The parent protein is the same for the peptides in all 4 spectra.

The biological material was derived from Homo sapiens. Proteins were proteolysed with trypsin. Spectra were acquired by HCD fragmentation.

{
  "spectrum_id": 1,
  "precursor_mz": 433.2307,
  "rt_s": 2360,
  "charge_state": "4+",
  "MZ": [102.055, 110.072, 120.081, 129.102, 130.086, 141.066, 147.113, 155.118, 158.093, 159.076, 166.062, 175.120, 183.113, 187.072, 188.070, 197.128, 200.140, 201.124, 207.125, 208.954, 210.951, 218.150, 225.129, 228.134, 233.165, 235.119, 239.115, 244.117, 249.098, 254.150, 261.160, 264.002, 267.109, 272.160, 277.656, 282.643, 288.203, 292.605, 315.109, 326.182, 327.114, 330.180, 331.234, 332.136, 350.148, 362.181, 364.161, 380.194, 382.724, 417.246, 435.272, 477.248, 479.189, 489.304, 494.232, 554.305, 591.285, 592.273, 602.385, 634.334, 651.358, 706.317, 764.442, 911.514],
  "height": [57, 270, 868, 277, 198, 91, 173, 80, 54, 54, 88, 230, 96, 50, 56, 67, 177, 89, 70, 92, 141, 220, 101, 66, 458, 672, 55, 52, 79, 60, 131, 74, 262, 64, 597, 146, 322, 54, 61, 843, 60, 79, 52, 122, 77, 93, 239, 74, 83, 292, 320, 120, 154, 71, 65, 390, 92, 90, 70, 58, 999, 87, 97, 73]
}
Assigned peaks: [(175.120, "y1"), (288.203, "y2"), (417.246, "y3"), (554.305, "y4"), (277.656, "y4^2"), (651.358, "y5"), (326.182, "y5^2"), (764.442, "y6"), (382.724, "y6^2"), (911.514, "y7"), (350.148, "b3"), (479.189, "b4"), (592.273, "b5"), (706.317, "b6"), (158.093, "y1-NH3"), (634.334, "y5-NH3"), (332.136, "b3-H2O"), (200.140, "int IN-CO"), (207.125, "int PH-CO"), (228.134, "int IN"), (233.165, "int IF-CO"), (235.119, "int PH"), (239.115, "int HE-CO"), (249.098, "int HE-H2O"), (261.160, "int IF"), (267.109, "int HE"), (362.181, "int HEI-H2O"), (364.161, "int PHE"), (380.194, "int HEI"), (477.248, "int PHEI"), (591.285, "int PHEIN"), (102.055, "immonium E"), (110.072, "immonium H"), (120.081, "immonium F")]
ID: DPHEINIFLPHEIR [secure, 99%]

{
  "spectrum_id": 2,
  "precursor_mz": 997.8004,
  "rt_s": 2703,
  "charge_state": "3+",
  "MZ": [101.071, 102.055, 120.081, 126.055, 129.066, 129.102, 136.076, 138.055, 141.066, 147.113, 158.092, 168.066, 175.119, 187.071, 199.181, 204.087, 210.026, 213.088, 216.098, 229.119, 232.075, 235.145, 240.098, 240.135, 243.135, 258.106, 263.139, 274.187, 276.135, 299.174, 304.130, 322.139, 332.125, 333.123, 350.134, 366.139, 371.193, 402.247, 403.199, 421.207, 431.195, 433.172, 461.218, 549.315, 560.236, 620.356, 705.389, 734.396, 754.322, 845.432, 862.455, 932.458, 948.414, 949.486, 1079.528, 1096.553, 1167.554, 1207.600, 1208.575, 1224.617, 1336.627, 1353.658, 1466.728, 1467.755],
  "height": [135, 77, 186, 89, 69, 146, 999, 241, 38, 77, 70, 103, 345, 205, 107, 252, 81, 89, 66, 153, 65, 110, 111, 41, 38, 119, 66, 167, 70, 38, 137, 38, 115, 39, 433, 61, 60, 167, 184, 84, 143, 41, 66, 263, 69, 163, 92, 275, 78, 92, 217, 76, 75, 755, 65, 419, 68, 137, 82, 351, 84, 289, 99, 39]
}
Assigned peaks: [(175.119, "y1"), (274.187, "y2"), (402.247, "y3"), (549.315, "y4"), (620.356, "y5"), (734.396, "y6"), (862.455, "y7"), (949.486, "y8"), (1096.553, "y9"), (1224.617, "y10"), (1353.658, "y11"), (1466.728, "y12"), (187.071, "b2"), (350.134, "b3"), (948.414, "b16^2"), (158.092, "y1-NH3"), (845.432, "y7-NH3"), (932.458, "y8-NH3"), (1079.528, "y9-NH3"), (1336.627, "y11-NH3"), (332.125, "b3-H2O"), (431.195, "b4-H2O"), (560.236, "b5-H2O"), (754.322, "b13-H2O^2"), (102.055, "a1"), (322.139, "a3"), (216.098, "int SQ"), (229.119, "int VE"), (235.145, "int YV-CO"), (240.098, "int EQ-H2O"), (243.135, "int LE"), (258.106, "int EQ"), (263.139, "int YV"), (276.135, "int QF"), (299.174, "int NAL"), (333.123, "int M[Oxidation]NA"), (371.193, "int LEQ"), (461.218, "int KM[Oxidation]NA"), (101.071, "immonium Q"), (120.081, "immonium F"), (136.076, "immonium Y")]
ID: EGYVETEQEKM[Oxidation]NALEQFSQNAFQVR [secure, 99%]

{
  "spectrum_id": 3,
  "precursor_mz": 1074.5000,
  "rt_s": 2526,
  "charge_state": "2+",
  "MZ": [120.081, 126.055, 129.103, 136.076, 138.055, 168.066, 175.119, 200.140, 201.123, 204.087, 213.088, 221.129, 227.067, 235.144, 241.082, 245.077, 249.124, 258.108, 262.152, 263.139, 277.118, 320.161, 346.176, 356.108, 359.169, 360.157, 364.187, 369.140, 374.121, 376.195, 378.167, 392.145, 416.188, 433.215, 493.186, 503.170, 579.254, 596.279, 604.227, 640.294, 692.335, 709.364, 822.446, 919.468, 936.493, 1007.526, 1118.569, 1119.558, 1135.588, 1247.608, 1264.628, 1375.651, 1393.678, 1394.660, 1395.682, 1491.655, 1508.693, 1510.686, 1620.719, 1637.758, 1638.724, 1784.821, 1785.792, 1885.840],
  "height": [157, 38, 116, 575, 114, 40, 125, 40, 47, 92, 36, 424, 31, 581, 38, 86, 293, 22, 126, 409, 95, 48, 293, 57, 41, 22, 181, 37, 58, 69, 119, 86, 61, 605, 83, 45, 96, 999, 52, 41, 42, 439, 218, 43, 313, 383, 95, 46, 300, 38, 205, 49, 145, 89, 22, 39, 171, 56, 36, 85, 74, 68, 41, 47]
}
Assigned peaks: [(175.119, "y1"), (262.152, "y2"), (376.195, "y3"), (433.215, "y4"), (596.279, "y5"), (709.364, "y6"), (822.446, "y7"), (936.493, "y8"), (1007.526, "y9"), (1135.588, "y10"), (1264.628, "y11"), (1393.678, "y12"), (1508.693, "y13"), (1637.758, "y14"), (1784.821, "y15"), (1885.840, "y16"), (263.139, "b2"), (364.187, "b3"), (640.294, "b5"), (359.169, "y3-NH3"), (416.188, "y4-NH3"), (579.254, "y5-NH3"), (692.335, "y6-NH3"), (919.468, "y8-NH3"), (1118.569, "y10-NH3"), (1247.608, "y11-NH3"), (1375.651, "y12-H2O"), (1491.655, "y13-NH3"), (1620.719, "y14-NH3"), (346.176, "b3-H2O"), (235.144, "a2"), (201.123, "int VT"), (221.129, "int TF-CO"), (227.067, "int ED-H2O"), (245.077, "int ED"), (249.124, "int TF"), (258.108, "int EQ"), (277.118, "int FE"), (356.108, "int EDE-H2O"), (360.157, "int TFE-H2O"), (374.121, "int EDE"), (378.167, "int TFE"), (392.145, "int FED"), (120.081, "immonium F"), (136.076, "immonium Y")]
ID: YVTFEDEEQANLIYGNSR [secure, 99%]

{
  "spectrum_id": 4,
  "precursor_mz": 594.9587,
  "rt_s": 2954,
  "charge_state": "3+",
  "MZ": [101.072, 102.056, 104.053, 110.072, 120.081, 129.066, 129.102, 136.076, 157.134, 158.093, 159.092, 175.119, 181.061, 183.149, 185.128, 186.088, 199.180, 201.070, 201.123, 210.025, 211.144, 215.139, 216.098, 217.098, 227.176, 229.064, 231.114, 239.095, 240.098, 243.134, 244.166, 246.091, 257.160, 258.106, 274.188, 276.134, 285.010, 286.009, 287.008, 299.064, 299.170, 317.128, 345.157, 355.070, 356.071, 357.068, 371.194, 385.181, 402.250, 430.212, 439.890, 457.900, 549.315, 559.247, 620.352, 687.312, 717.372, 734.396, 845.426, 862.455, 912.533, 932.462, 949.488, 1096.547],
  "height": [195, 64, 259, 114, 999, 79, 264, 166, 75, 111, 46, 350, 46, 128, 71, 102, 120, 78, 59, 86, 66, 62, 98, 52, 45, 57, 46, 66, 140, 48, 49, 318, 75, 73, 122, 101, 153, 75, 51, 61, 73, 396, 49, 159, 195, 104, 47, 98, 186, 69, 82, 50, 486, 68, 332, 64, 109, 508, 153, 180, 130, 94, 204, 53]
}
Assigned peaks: [(175.119, "y1"), (274.188, "y2"), (402.250, "y3"), (549.315, "y4"), (620.352, "y5"), (734.396, "y6"), (862.455, "y7"), (949.488, "y8"), (1096.547, "y9"), (246.091, "b2"), (317.128, "b3"), (430.212, "b4"), (687.312, "b6"), (158.093, "y1-NH3"), (257.160, "y2-NH3"), (717.372, "y6-NH3"), (845.426, "y7-NH3"), (932.462, "y8-NH3"), (229.064, "b2-NH3"), (157.134, "int AL-CO"), (185.128, "int AL"), (186.088, "int NA"), (215.139, "int LE-CO"), (216.098, "int SQ"), (240.098, "int EQ-H2O"), (243.134, "int LE"), (258.106, "int EQ"), (276.134, "int QF"), (299.170, "int NAL"), (371.194, "int LEQ"), (101.072, "immonium Q"), (102.056, "immonium E"), (104.053, "immonium M"), (120.081, "immonium F")]
ID: MNALEQFSQNAFQVR [secure, 99%]

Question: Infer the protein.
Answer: EF-hand calcium-binding domain-containing protein 5 (EFCAB5, A4FU69).